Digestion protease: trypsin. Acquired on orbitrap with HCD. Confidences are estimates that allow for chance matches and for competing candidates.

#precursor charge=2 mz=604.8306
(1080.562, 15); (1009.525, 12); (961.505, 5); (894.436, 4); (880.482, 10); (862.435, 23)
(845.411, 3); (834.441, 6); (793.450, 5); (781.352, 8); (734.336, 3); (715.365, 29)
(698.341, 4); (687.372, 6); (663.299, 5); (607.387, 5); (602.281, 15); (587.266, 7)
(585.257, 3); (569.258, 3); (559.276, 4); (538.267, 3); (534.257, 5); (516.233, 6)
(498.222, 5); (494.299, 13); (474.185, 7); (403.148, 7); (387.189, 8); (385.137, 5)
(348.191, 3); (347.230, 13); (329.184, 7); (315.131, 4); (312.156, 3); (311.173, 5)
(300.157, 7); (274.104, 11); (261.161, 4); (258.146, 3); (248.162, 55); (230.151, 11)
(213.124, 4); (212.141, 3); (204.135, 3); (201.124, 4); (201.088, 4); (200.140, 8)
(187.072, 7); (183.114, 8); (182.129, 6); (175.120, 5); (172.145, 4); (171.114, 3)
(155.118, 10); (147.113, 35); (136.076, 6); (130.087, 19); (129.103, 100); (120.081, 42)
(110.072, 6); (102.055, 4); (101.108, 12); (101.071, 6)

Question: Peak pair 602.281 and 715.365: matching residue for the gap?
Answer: Here the gap is 113.084, a match for leucine or isoleucine (L/I) with its residue mass of 113.084.

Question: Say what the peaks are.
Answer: {"147.113": "y1+", "248.162": "y2+", "347.230": "y3+", "494.299": "y4+", "607.387": "y5+", "793.450": "y7+", "880.482": "y8+", "1009.525": "y9+", "1080.562": "y10+", "200.140": "b2+", "329.184": "b3+", "602.281": "b6+", "715.365": "b7+", "862.435": "b8+", "961.505": "b9+", "129.103": "y1-H2O+", "130.087": "y1-NH3+", "230.151": "y2-H2O+", "182.129": "b2-H2O+", "183.114": "b2-NH3+", "311.173": "b3-H2O+", "312.156": "b3-NH3+", "585.257": "b6-NH3+", "698.341": "b7-NH3+", "845.411": "b8-NH3+", "101.108": "a1+", "172.145": "a2+", "687.372": "a7+", "834.441": "a8+", "201.088": "int. AE", "201.124": "int. VT", "261.161": "int. LF", "274.104": "int. ESG", "300.157": "int. GEL", "348.191": "int. FVT", "387.189": "int. SGEL", "403.148": "int. ESGE", "102.055": "immonium E", "120.081": "immonium F"}

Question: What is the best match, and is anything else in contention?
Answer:
1. KAESGELFVTK | 99%
Probable co-eluting peptide: ADQINEAYER (2+, m/z 604.78): y1+ 175.120, b2+ 187.072, b3+ 315.131, y4+ 538.267, y6+ 781.352, y7+ 894.436